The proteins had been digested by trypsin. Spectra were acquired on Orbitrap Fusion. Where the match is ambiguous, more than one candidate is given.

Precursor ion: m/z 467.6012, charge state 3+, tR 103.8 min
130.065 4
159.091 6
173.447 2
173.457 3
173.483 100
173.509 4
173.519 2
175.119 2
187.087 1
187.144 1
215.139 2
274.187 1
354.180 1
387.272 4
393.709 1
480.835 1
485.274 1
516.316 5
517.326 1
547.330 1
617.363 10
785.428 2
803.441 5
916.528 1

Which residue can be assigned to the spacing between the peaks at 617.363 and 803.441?
The peaks are 186.078 apart, matching tryptophan (W) with residue mass 186.079.

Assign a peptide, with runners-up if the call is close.
AAQTLLWTELVR
Match confidence: very high, 99%

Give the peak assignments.
y5: 617.363
immonium W: 159.091
y4: 516.316
y6: 803.441
y3: 387.272
y1: 175.119
y6-H2O: 785.428
y2: 274.187
y6-NH3^2: 393.709
b4-H2O: 354.180
y7: 916.528
b5: 485.274

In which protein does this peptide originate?
NADH dehydrogenase [ubiquinone] iron-sulfur protein 8, mitochondrial (NDUFS8, A0A4X1SVK9), residues 84 to 95 (shared; other genes: 1).

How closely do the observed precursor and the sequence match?
Error -0.4 ppm vs. calculated m/z 467.6014.

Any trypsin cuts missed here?
Count: 0.